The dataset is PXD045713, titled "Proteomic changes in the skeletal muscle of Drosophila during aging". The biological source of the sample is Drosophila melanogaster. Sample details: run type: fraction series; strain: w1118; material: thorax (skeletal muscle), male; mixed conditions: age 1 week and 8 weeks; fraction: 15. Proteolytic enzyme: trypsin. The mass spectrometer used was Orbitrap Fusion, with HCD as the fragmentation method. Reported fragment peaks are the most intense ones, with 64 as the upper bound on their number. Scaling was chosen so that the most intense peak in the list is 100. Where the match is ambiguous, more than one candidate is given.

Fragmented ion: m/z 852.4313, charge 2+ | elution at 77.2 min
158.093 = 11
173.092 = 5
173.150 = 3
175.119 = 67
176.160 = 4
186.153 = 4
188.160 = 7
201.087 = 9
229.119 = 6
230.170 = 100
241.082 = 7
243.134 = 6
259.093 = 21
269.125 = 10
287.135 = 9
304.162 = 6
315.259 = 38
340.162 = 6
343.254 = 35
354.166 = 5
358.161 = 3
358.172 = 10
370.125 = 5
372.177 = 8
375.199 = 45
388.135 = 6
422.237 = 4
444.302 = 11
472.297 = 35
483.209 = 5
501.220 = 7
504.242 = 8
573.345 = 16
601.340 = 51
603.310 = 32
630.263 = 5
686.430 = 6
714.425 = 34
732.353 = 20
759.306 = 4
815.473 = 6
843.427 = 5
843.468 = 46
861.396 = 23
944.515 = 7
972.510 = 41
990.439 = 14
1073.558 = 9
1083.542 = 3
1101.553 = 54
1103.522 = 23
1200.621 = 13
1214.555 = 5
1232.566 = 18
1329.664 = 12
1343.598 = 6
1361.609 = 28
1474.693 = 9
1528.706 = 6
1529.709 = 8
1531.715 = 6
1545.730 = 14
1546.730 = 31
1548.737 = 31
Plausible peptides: {"(tmt)-IEELEEEVEAER": "99%"}
Mods: a TMT 6/10/11-plex tag on the N-terminus | Calculated monoisotopic mass: 1702.8464 Da | Precursor mass error: +1.0 ppm | Share of listed intensity explained: 86% | Bonds covered: 11 of 11 | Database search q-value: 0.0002 | Order taken from the database: none
Ion assignments: 158.093: y1-NH3, 173.092: int. EA-CO, 175.119: y1, 201.087: int. EA, 229.119: int. EV, 230.170: tag ion, 241.082: int. EE-H2O, 243.134: int. EL, 259.093: int. EE, 287.135: y2-NH3, 304.162: y2, 315.259: a1, 343.254: b1, 354.166: int. EEL-H2O, 358.161: int. EEV, 358.172: y3-NH3, 370.125: int. EEE-H2O, 372.177: int. EEL, 375.199: y3, 388.135: int. EEE, 444.302: a2, 472.297: b2, 501.220: int. EELE, 504.242: y4, 573.345: a3, 601.340: b3, 603.310: y5, 686.430: a4, 714.425: b4, 732.353: y6, 815.473: a5, 843.427: prec-H2O++, 843.468: b5, 861.396: y7, 944.515: a6, 972.510: b6, 990.439: y8, 1073.558: a7, 1083.542: b7-H2O, 1101.553: b7, 1103.522: y9, 1200.621: b8, 1214.555: y10-H2O, 1232.566: y10, 1329.664: b9, 1343.598: y11-H2O, 1361.609: y11